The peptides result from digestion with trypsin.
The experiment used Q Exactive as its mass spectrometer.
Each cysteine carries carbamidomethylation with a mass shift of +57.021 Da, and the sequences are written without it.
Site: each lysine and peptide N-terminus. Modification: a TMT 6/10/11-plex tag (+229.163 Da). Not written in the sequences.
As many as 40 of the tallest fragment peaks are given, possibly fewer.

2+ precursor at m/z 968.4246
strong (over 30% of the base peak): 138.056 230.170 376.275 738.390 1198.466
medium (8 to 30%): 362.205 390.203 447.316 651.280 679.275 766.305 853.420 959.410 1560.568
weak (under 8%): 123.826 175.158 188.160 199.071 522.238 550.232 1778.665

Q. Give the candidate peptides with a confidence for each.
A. {"CCESTSEDCMAK": "99%"}

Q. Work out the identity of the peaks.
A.
- 230.170: whole tag
- 362.205: a1
- 376.275: y1
- 390.203: b1
- 447.316: y2
- 522.238: a2
- 550.232: b2
- 651.280: a3
- 679.275: b3
- 738.390: y4
- 766.305: b4
- 853.420: y5
- 959.410: prec-H2O²⁺
- 1198.466: b8
- 1560.568: b11

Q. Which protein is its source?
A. Vitamin D-binding protein (GC, A0ABI7XRM3), residues 265 to 276.